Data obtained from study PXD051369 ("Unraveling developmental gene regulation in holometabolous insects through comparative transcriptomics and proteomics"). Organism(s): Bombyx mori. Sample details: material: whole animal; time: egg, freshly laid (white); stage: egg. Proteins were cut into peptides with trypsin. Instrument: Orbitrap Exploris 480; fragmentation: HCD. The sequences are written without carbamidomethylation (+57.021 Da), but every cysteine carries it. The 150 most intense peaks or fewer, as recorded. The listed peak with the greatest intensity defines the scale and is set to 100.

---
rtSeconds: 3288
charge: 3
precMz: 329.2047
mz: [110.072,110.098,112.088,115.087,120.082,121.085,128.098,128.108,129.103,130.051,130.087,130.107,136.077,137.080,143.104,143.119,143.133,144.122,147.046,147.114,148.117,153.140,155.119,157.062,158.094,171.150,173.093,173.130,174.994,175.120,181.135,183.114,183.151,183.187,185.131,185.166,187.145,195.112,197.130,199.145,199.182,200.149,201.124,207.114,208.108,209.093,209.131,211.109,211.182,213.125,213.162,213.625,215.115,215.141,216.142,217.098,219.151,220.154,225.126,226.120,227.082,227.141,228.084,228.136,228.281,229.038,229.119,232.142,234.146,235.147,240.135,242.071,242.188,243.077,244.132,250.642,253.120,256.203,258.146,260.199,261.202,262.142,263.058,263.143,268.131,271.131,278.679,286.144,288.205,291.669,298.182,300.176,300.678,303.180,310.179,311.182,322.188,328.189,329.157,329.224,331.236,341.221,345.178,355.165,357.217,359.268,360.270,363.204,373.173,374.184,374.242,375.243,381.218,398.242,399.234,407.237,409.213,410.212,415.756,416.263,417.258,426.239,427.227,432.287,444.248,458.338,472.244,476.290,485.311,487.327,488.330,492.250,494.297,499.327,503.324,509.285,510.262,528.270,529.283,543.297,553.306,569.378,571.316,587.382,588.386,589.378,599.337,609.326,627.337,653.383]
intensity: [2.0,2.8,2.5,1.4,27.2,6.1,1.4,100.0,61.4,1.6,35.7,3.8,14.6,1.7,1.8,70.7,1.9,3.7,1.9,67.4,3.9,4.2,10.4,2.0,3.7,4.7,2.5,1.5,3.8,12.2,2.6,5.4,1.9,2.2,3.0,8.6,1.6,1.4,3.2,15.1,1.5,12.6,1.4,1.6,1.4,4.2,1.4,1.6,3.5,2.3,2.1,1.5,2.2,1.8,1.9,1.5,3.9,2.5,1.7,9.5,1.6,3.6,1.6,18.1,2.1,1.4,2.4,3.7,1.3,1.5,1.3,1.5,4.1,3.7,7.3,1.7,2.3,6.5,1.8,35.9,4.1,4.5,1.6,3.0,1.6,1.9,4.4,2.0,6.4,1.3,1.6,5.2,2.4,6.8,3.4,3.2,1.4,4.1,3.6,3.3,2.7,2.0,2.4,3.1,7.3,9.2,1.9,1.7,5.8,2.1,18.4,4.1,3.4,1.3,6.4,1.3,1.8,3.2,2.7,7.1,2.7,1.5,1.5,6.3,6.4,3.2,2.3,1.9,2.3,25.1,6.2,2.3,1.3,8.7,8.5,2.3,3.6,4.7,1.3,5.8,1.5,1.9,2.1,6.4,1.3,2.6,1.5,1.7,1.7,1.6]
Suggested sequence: [Acetyl]-LDKEVVIK
Assignment confidence: 85%
Elemental formula: C45H80N10O14
Theoretical neutral mass: 984.5855 Da
Matched intensity: 41%
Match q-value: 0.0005
Measured neutral mass: 984.592 Da
Fragment assignments: [(128.108, "a1"), (129.103, "y1-H2O"), (130.087, "y1-NH3"), (130.107, "y1-H2O M+1"), (147.114, "y1"), (148.117, "y1 M+1"), (242.188, "y2-H2O"), (253.120, "b2-H2O"), (260.199, "y2"), (261.202, "y2 M+1"), (271.131, "b2"), (310.179, "int(EVV-H2O)"), (328.189, "int(EVV)"), (355.165, "int(DKE-H2O)"), (357.217, "int(KEV)"), (359.268, "y3"), (360.270, "y3 M+1"), (373.173, "int(DKE)"), (381.218, "b3-H2O"), (415.756, "y7 2+"), (458.338, "y4"), (472.244, "int(DKEV)"), (510.262, "b4-H2O"), (528.270, "b4"), (587.382, "y5"), (588.386, "y5 M+1"), (609.326, "b5-H2O"), (627.337, "b5")]